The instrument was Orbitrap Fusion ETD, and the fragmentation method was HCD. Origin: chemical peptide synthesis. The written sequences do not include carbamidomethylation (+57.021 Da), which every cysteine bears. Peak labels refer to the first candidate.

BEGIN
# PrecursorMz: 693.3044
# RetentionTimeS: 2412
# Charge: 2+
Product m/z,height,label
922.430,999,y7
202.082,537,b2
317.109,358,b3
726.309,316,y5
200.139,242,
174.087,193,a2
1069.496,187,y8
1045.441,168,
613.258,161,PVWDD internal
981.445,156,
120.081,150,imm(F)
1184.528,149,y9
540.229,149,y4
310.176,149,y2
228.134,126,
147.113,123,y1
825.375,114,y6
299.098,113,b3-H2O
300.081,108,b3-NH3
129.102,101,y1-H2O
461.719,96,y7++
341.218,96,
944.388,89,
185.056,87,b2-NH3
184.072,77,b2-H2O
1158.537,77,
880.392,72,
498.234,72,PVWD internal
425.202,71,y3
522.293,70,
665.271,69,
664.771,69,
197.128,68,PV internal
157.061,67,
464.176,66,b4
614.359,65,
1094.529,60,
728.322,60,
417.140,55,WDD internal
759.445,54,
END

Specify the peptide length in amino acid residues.
Length: 11 residues.

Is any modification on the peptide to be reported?
No modifications to list.

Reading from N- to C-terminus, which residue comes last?
K (lysine).

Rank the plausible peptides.
1. NSDFPVWDDYK	almost certain, 99%